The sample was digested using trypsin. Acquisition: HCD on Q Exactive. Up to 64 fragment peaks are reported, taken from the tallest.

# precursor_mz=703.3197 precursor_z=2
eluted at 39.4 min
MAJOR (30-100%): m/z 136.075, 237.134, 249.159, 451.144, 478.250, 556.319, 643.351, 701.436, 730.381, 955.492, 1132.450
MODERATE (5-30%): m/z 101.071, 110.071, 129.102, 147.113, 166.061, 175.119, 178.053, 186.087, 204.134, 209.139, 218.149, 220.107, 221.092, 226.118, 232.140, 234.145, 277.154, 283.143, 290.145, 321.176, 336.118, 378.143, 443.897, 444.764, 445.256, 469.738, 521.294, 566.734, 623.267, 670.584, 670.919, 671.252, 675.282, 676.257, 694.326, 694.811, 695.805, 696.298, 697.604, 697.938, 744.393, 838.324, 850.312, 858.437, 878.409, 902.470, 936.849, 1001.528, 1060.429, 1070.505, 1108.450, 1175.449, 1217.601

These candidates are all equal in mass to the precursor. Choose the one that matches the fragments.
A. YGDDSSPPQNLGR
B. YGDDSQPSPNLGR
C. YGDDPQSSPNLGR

Select C (YGDDPQSSPNLGR).

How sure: 0.99
Ion assignments:
m/z 175.119: y1
m/z 232.140: y2
m/z 556.319: y5
m/z 643.351: y6
m/z 730.381: y7
m/z 858.437: y8
m/z 955.492: y9
m/z 478.250: y9^2
m/z 221.092: b2
m/z 336.118: b3
m/z 451.144: b4
m/z 676.257: b6
m/z 850.312: b8
m/z 469.738: y9-NH3^2
m/z 694.811: precursor-NH3^2
m/z 226.118: PQ internal
m/z 101.071: Imm-Q
m/z 136.075: Imm-Y